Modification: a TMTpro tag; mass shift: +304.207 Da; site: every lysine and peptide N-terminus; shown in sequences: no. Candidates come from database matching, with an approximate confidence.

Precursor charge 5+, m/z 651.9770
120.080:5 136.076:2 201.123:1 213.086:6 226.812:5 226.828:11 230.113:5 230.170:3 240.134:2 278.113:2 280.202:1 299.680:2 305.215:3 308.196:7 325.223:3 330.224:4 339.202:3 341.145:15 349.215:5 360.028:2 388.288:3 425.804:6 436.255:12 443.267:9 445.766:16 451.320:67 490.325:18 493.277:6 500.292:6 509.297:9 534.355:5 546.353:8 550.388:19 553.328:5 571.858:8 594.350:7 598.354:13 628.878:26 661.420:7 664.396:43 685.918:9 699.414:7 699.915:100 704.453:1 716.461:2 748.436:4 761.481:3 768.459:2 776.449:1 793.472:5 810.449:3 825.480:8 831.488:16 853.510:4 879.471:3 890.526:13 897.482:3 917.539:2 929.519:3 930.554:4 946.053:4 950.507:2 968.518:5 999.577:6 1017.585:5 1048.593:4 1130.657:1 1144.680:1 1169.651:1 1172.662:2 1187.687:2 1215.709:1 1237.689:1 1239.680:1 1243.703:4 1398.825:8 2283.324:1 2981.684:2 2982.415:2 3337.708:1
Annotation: 451.320 y1 +K; 550.388 y2 +V; 793.472 y4 +DQ; 890.526 y5 +P; 445.766 y5++; 1048.593 y7 +SA; 929.519 y15++; 425.804 b2++ +LK; 490.325 b3++ +E; 571.858 b4++ +Y; 628.878 b5++ +N; 664.396 b6++ +A; 1398.825 b7 +A; 699.915 b7++; 748.436 b8++ +P; 853.510 b10++ +PL; 917.539 b11++ +Q; 946.053 b12++ +G; 661.420 y3-NH3; 776.449 y4-NH3; 201.123 int(IS); 213.086 int(PD); 240.134 int(AAP); 278.113 int(YN); 308.196 int(PPL); 339.202 int(PLQ); 341.145 int(PDQ); 436.255 int(PPLQ); 493.277 int(PPLQG); 120.080 immonium F; 136.076 immonium Y; 305.215 cleaved tag
Putative IDs:
1) LKEYNAAPPLQGFGISAPDQVK (prob. 0.99)
Modified residues: only the fixed ones
Formula: C131[13C]21H242N30[15N]6O41
Precursor error: +0.0 ppm
Explained intensity: 67%
Residues the ladder does not order: L1-K2, P9-L10, F13-I15, S16-A17, D19-Q20
Likely interfering peptide: GALLGDVSLGAVM[Oxidation]K, charge 3, m/z 652.39; its peaks: 546.353 b3; 598.354 y2; 716.461 b5; 768.459 y4; 825.480 y5; 831.488 b6; 930.554 b7; 1017.585 b8; 1187.687 b10

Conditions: Proteins were proteolysed with trypsin. MS used: Orbitrap Fusion Lumos.